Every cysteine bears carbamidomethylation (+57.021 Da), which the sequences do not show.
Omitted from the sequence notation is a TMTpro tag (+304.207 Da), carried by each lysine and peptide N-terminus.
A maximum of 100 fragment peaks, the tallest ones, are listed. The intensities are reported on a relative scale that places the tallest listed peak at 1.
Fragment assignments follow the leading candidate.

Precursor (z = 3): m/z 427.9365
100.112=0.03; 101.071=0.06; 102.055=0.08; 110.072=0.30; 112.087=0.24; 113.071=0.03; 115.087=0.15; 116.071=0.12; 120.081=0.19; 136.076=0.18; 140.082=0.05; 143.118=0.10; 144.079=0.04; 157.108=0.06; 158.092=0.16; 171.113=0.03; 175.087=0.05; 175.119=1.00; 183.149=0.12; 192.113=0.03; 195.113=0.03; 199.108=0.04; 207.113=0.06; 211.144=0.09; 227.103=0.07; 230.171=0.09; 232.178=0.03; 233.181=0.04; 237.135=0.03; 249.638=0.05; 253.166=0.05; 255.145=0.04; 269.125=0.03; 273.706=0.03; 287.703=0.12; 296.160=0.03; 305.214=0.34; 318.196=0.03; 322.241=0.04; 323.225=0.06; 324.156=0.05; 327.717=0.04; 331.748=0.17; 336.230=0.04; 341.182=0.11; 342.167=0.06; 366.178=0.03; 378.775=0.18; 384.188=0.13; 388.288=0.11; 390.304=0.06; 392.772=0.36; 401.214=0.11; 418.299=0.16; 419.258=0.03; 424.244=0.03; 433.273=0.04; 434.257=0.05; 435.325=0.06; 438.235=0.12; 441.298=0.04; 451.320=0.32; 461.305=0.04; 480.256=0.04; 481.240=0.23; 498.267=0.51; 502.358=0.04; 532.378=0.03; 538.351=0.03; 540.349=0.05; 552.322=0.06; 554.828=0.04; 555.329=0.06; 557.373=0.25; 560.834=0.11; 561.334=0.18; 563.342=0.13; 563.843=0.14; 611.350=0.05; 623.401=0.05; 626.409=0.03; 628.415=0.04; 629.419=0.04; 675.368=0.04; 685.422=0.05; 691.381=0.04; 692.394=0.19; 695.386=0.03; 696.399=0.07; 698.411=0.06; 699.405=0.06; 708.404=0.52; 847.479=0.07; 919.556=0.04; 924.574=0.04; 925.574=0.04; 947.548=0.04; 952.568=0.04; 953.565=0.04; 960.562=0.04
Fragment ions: y1 +R 175.119 | y3 +PE 401.214 | y4 +P 498.267 | y4++ 249.638 | y5 +L 611.350 | y6 +P 708.404 | b1 +L 418.299 | b2++ +R 287.703 | b3++ +P 336.230 | b4++ +L 392.772 | b5++ +P 441.298 | y1-H2O 157.108 | y1-NH3 158.092 | y3-NH3 384.188 | y4-H2O 480.256 | y4-NH3 481.240 | y6-NH3 691.381 | y7-NH3 847.479 | y7-NH3++ 424.244 | b2-NH3 557.373 | b3-NH3++ 327.717 | a1 390.304 | internal PPE 324.156 | immonium E 102.055 | immonium R-NH3 112.087 | cleaved tag 305.214
Candidate: LRPLPPER (confidence 0.99)
PTMs: only the fixed ones | Formula: C52[13C]7H101N15[15N]2O14 | Calculated monoisotopic mass: 1280.7889 Da | Explained intensity: 47% | Bond coverage: 6 of 7 | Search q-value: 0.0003 | Protein: UDP-N-acetylhexosamine pyrophosphorylase-like protein 1 (UAP1L1, Q3KQV9) | Residues: 71-78 | Protein's organism: Homo sapiens | Observed mass: 1280.788 Da

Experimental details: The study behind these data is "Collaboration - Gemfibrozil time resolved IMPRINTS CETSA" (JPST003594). Sample from Homo sapiens. Experimental condition: strain: PC3; fraction: 12. The proteins underwent trypsin digestion. Which instrument and fragmentation? Q Exactive and HCD.